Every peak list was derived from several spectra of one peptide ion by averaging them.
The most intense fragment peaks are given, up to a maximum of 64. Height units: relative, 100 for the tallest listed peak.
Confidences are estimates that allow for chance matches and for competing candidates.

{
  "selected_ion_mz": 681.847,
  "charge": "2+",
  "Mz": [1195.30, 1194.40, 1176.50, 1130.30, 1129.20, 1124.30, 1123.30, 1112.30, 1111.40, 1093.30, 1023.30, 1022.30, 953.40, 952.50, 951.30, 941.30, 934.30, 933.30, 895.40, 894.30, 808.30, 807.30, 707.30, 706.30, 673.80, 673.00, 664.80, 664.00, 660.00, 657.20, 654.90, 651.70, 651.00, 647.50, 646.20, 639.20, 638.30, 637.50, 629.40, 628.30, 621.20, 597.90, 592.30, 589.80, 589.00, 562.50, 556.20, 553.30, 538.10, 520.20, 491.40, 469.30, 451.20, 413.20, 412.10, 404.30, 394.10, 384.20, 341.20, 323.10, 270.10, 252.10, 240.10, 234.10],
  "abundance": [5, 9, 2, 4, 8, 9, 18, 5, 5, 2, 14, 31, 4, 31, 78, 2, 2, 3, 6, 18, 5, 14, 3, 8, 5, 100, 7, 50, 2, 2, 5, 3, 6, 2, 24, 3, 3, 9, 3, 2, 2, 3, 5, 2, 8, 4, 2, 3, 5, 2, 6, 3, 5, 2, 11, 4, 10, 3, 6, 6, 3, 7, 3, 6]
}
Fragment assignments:
234.10 → y2 +SK
592.30 → y6
706.30 → y7 +N
807.30 → y8 +T
894.30 → y9 +S
951.30 → y10 +G
1022.30 → y11 +A
1123.30 → y12 +T
1194.40 → y13 +A
646.20 → y14²⁺ +P
240.10 → b3 +APA
341.20 → b4 +T
412.10 → b5 +A
469.30 → b6 +G
556.20 → b7 +S
657.20 → b8 +T
933.30 → y10-H2O
1176.50 → y13-H2O
637.50 → y14-H2O²⁺
323.10 → b4-H2O
394.10 → b5-H2O
451.20 → b6-H2O
538.10 → b7-H2O
941.30 → b11-H2O
1111.40 → b13-H2O
1112.30 → b13-NH3
384.20 → a5
673.00 → precursor-H2O²⁺
413.20 → b5 isotope
707.30 → y7 isotope
808.30 → y8 isotope
895.40 → y9 isotope
1023.30 → y11 isotope
1124.30 → y12 isotope
1195.30 → y13 isotope
Likeliest peptide: APATAGSTNTSGISK (confidence 99%)
Modifications: none
Formula: C55H95N17O23
Calculated monoisotopic mass: 1361.6787 Da

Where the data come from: The biological source of the sample is Escherichia coli. MS/MS fragmentation: CID. Fragment tolerance: 0.5 m/z.